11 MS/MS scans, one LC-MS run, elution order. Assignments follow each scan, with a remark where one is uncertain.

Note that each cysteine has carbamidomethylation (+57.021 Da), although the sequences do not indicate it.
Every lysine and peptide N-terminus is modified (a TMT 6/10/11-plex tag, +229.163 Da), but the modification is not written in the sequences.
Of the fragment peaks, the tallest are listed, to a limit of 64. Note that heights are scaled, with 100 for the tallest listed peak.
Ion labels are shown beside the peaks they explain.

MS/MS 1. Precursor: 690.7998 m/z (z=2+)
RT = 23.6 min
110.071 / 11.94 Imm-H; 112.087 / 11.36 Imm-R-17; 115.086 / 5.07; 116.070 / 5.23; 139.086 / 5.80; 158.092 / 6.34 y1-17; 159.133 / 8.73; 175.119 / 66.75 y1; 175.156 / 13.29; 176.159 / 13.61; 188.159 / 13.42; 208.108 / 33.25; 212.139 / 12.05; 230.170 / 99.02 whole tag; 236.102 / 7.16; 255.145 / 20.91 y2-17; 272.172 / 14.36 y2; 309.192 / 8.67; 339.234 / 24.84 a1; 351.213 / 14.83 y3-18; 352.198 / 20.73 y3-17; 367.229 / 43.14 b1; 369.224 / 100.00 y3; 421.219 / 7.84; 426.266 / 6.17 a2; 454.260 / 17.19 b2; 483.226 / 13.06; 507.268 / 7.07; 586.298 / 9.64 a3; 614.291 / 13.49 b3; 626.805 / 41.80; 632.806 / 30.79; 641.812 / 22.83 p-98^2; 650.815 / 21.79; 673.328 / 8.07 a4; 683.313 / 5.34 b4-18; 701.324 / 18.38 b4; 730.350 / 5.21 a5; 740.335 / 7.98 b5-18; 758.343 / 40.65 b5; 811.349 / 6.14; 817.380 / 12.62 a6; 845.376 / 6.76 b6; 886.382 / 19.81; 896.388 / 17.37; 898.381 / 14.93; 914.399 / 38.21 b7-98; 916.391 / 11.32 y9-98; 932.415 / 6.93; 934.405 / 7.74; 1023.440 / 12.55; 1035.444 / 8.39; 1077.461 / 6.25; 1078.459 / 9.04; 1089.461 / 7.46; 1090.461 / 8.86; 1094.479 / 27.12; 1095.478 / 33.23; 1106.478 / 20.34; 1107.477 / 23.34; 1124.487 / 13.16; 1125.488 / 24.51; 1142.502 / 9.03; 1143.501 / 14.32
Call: HSCSGSS(ph)PPR
Confidence in the match: almost certain, 99%
Runners-up: none found
Mods: phosphorylation on S7
Calculated mass: 1379.5856 Da
Matched intensity: 55%
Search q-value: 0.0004
Observed mass: 1379.585 Da

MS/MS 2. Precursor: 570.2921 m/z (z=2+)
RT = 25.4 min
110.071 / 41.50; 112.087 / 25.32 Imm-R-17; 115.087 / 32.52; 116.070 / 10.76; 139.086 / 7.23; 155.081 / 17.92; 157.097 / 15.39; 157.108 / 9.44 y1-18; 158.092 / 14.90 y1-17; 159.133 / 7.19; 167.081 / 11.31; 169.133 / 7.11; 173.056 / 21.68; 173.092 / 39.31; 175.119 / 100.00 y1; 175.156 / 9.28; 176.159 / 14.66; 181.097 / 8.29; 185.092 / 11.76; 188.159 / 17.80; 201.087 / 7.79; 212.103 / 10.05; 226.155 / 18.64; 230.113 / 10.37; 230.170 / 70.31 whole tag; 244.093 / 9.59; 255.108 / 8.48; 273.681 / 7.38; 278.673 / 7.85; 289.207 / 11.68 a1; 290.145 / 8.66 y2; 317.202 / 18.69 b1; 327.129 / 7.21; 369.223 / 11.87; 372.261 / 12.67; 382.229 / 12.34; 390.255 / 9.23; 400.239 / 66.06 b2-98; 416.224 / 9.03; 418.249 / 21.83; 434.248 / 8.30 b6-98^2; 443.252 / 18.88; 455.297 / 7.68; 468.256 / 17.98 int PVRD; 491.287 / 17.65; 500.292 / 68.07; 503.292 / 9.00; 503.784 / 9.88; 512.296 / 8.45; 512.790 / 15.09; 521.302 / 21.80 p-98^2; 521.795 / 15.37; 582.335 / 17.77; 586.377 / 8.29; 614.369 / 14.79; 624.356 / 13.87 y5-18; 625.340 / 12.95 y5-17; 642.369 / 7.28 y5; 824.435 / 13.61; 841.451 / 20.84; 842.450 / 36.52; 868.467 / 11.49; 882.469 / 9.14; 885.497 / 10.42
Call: ST(ph)PVRDR
Confidence in the match: almost certain, 98%
Runners-up: none found
Mods: phosphorylation on T2
Calculated mass: 1138.5699 Da
Matched intensity: 35%
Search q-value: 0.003
Observed mass: 1138.570 Da

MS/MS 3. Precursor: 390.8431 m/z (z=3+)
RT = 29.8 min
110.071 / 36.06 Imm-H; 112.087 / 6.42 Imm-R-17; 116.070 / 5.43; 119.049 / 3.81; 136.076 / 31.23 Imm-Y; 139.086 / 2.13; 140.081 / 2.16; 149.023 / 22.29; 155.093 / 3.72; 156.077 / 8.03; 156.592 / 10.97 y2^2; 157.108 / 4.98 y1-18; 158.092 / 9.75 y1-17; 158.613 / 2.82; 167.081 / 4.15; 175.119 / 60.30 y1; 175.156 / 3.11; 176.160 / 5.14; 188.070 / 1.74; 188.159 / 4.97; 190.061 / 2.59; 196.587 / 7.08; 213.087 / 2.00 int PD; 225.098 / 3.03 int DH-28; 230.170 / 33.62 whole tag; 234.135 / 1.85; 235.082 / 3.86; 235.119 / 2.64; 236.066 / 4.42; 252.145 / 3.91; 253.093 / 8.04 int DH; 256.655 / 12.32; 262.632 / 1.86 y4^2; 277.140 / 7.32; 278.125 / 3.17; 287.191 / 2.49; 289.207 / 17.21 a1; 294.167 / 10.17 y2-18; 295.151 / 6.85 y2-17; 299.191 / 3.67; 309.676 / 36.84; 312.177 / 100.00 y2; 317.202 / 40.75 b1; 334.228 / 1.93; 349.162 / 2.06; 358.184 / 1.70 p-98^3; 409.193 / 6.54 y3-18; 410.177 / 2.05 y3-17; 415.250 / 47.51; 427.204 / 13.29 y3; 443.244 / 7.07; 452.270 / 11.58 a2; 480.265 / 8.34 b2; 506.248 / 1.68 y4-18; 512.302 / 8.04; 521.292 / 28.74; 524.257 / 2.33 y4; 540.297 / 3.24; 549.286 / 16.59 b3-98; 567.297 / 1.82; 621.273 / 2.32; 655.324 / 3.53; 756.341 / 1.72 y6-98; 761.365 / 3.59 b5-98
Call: SYS(ph)PDHR
Confidence in the match: almost certain, 99%
Runners-up: none found
Mods: phosphorylation on S3
Calculated mass: 1169.5069 Da
Matched intensity: 63%
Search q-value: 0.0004
Observed mass: 1169.507 Da

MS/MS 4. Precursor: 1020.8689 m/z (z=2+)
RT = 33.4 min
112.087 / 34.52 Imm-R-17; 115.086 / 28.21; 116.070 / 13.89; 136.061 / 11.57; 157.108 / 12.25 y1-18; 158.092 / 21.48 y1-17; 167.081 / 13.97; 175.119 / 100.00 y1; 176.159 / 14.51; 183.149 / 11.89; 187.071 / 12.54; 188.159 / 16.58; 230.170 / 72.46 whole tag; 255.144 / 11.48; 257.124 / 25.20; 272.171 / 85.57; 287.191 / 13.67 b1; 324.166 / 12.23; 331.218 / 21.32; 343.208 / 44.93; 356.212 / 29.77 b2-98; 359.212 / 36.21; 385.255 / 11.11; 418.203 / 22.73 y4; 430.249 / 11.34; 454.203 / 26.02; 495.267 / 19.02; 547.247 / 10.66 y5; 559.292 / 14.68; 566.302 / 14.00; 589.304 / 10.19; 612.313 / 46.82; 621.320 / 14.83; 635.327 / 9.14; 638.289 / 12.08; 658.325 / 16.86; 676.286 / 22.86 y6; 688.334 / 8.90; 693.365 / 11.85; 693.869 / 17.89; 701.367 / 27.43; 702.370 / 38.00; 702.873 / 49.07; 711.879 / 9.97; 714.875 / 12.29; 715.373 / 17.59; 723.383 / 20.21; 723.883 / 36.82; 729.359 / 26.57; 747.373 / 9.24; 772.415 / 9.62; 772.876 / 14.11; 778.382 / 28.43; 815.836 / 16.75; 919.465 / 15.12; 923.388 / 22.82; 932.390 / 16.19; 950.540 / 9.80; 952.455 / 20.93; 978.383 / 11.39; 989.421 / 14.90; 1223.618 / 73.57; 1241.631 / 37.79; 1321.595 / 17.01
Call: GS(ph)GS(ph)EQEGEDEEGGER
Confidence in the match: highly likely, 90%
Runners-up: none found
Mods: phosphorylation on S2 and phosphorylation on S4
Calculated mass: 2039.7197 Da
Matched intensity: 23%
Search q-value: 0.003
Observed mass: 2039.723 Da

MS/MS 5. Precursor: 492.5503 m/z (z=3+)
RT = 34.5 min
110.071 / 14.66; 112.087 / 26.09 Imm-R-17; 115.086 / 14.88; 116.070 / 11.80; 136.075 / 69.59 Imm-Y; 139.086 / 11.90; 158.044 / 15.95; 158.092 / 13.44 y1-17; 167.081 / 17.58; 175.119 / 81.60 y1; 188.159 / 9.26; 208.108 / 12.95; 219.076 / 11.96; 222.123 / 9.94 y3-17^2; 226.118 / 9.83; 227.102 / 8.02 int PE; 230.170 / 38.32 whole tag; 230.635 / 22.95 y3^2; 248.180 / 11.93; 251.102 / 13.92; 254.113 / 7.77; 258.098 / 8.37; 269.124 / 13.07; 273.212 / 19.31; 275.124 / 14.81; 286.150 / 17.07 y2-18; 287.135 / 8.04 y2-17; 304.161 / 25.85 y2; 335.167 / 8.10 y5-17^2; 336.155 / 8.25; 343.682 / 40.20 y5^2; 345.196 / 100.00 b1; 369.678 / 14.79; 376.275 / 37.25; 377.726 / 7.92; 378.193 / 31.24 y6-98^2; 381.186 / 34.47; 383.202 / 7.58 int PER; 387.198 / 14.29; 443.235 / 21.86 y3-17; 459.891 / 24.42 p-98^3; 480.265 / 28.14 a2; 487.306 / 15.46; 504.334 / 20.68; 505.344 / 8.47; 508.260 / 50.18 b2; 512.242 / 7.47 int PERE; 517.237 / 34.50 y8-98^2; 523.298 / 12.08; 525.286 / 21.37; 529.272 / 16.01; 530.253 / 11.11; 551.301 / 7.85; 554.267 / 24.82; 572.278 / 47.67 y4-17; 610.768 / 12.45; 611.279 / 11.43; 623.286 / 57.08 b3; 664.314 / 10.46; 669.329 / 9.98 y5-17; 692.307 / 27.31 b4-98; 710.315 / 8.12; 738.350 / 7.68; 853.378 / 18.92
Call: DYDS(ph)PERER
Confidence in the match: almost certain, 99%
Runners-up: none found
Mods: phosphorylation on S4
Calculated mass: 1474.6292 Da
Matched intensity: 60%
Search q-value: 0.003
Observed mass: 1474.629 Da

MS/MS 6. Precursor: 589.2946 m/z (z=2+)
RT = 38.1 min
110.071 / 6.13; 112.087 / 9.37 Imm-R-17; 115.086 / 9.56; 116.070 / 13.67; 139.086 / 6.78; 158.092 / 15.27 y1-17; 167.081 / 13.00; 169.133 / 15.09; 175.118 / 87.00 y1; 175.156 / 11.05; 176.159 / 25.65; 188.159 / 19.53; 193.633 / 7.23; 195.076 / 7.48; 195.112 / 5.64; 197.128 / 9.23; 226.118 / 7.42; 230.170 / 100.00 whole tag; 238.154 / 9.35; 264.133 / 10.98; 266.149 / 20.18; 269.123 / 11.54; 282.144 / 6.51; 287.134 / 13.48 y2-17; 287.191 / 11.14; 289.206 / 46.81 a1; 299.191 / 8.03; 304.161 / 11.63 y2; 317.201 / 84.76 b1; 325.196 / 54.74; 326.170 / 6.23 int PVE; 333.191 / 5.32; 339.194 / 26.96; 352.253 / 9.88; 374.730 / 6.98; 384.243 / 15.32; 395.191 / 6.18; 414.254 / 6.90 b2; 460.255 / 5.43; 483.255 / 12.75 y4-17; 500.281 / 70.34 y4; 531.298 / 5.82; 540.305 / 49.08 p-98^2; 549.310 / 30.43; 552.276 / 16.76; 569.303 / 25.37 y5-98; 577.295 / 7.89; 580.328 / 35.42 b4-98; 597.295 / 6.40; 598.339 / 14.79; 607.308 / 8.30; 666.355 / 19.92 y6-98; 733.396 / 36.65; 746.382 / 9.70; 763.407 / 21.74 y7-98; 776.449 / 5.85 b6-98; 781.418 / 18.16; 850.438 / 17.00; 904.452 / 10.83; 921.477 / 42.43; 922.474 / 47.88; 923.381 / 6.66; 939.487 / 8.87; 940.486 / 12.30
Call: SPPS(ph)PVER
Confidence in the match: almost certain, 99%
Runners-up: none found
Mods: phosphorylation on S4
Calculated mass: 1176.5743 Da
Matched intensity: 48%
Observed mass: 1176.575 Da

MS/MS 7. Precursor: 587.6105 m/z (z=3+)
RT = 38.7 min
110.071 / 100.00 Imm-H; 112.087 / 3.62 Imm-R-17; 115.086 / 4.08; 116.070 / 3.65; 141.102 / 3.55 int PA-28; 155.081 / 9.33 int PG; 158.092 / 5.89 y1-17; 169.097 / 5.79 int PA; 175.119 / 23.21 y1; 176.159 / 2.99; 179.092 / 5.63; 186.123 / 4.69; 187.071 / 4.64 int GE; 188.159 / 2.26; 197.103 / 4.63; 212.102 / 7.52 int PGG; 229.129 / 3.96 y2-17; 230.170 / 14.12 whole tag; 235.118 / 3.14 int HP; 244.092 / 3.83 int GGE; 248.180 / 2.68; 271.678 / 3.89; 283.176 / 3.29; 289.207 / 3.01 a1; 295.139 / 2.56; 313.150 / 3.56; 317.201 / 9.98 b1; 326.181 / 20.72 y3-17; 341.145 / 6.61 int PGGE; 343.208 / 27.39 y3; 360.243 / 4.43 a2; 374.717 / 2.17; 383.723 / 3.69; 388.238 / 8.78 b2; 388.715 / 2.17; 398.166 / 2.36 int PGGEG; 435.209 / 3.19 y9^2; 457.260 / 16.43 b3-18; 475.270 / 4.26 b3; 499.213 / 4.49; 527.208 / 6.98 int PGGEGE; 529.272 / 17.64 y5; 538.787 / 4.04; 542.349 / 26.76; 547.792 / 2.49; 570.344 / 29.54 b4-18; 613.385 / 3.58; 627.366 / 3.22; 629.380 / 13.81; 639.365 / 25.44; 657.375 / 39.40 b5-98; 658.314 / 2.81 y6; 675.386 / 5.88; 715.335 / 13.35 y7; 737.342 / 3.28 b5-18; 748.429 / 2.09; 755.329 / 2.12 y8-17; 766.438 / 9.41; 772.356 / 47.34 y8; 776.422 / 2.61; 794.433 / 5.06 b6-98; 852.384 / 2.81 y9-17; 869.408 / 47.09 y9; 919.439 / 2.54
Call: SASLS(ph)HPGGEGEPAR
Confidence in the match: highly likely, 85%
Runners-up: SAS(ph)LSHPGGEGEPAR (less likely, 15%)
Mods: phosphorylation on S5
Calculated mass: 1759.8093 Da
Matched intensity: 76%
Observed mass: 1759.810 Da

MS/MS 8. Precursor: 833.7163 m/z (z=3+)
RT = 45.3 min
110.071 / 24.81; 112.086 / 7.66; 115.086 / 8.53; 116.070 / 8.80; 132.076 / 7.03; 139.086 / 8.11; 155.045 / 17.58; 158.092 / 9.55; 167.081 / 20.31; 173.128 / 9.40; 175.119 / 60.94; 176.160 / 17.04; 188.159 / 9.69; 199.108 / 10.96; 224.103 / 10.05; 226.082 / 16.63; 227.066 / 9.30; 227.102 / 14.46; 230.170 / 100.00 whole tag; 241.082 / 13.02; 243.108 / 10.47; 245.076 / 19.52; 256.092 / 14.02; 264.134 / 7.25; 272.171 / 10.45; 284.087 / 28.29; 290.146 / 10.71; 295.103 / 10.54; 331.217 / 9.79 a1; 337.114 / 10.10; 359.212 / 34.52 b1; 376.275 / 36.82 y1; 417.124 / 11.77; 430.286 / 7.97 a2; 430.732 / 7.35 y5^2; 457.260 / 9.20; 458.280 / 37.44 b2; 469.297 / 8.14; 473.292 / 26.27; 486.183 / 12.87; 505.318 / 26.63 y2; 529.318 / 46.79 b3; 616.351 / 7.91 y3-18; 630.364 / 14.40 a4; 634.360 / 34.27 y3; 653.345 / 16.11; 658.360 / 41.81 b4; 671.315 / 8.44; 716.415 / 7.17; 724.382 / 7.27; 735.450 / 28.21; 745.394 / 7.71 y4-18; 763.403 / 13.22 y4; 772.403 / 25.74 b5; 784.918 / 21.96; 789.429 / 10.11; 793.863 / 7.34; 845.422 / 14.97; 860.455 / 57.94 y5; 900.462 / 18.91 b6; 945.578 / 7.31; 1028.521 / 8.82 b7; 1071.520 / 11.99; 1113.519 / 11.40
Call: EVAENQQNQS(ph)SDPEEEK
Confidence in the match: about even, 50%
Runners-up: EVAENQQNQSS(ph)DPEEEK (about even, 45%)
Observed mass: 2498.127 Da

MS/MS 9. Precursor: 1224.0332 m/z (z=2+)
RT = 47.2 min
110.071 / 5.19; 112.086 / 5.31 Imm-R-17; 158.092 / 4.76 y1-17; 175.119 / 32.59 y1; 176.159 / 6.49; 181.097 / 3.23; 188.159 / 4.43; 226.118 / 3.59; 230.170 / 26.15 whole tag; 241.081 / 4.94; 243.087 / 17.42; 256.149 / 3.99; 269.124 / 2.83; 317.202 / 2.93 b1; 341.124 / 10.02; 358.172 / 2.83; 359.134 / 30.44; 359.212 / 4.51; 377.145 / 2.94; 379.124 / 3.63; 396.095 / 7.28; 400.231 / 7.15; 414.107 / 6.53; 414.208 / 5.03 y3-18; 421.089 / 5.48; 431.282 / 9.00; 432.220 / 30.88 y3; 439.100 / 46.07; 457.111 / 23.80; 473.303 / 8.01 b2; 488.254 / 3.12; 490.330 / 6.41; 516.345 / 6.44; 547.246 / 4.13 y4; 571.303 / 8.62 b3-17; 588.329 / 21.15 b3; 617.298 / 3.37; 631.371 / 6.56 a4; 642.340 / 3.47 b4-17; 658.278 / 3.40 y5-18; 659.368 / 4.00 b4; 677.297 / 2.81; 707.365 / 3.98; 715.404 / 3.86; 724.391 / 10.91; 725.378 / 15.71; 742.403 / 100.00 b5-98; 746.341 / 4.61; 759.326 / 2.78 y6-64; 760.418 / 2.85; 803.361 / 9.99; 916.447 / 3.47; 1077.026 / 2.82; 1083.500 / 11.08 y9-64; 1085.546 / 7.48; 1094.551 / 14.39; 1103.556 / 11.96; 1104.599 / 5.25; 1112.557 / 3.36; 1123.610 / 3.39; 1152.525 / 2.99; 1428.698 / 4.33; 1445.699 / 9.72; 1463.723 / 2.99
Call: SRDAT(ph)PPVS(ph)PINM(ox)EDQER
Confidence in the match: highly likely, 90%
Runners-up: none found
Mods: phosphorylation on T5, phosphorylation on S9 and oxidation on M13
Calculated mass: 2446.0440 Da
Matched intensity: 44%
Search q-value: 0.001
Observed mass: 2446.052 Da

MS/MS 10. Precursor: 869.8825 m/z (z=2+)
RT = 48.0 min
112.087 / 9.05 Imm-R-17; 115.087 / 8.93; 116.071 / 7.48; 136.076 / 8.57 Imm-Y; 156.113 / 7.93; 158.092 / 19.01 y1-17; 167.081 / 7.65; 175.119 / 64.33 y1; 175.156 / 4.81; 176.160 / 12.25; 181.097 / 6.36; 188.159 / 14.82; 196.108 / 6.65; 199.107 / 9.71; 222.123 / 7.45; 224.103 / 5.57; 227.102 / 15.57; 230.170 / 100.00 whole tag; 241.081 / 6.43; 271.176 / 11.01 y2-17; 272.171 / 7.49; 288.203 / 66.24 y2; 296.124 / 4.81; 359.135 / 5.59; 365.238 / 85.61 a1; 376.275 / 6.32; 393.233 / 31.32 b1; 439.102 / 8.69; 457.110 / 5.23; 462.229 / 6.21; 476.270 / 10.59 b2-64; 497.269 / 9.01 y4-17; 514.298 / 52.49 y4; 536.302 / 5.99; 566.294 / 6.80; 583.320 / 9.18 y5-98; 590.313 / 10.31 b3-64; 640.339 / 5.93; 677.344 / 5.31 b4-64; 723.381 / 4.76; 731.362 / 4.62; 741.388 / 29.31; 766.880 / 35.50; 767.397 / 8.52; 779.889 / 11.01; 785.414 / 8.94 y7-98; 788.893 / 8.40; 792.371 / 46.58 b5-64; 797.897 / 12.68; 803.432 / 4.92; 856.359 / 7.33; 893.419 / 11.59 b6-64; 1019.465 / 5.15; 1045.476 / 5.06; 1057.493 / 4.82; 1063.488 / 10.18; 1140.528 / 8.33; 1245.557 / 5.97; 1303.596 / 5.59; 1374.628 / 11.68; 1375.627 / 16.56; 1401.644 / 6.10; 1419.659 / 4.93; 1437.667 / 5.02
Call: YM(ox)NSDTTS(ph)PELR
Confidence in the match: highly likely, 85%
Runners-up: YM(ox)NSDT(ph)TSPELR (less likely, 5%); YM(ox)NS(ph)DTTSPELR (less likely, 5%)
Mods: oxidation on M2 and phosphorylation on S8
Calculated mass: 1737.7484 Da
Matched intensity: 58%
Observed mass: 1737.750 Da

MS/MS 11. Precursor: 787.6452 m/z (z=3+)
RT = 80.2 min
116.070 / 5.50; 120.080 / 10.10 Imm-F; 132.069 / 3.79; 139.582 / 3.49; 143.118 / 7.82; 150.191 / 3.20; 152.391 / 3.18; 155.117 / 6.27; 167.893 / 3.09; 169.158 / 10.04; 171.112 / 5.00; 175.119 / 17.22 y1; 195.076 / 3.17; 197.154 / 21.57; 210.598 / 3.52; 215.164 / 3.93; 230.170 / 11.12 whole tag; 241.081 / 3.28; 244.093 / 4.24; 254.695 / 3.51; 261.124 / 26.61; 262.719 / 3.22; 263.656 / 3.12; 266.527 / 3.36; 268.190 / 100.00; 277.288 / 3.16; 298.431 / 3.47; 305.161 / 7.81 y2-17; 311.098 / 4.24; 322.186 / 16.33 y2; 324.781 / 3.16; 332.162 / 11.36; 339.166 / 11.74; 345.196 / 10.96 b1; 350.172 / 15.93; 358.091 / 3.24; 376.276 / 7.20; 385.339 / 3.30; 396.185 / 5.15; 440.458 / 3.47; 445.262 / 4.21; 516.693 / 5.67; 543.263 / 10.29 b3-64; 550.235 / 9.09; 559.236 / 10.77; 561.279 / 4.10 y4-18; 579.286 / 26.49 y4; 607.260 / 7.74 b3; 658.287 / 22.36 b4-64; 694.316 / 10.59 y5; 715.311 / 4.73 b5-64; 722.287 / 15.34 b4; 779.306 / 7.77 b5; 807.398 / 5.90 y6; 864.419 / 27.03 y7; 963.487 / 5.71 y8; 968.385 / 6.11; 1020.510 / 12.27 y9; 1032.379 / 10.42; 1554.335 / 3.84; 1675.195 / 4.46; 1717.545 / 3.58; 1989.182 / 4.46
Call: DM(ox)DDGS(ph)DS(ph)LGVGLDQEFR
Confidence in the match: almost certain, 99%
Runners-up: none found
Mods: oxidation on M2, phosphorylation on S6 and phosphorylation on S8
Calculated mass: 2359.9120 Da
Matched intensity: 39%
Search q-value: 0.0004
Observed mass: 2359.914 Da

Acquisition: Material from Homo sapiens was analysed. Experimental condition: strain: KKU-100; material: biliary tract cancer cells; extract: IMAC phosphopeptide enrichment. Enzyme used for proteolysis: trypsin. Acquisition instrument: Q Exactive.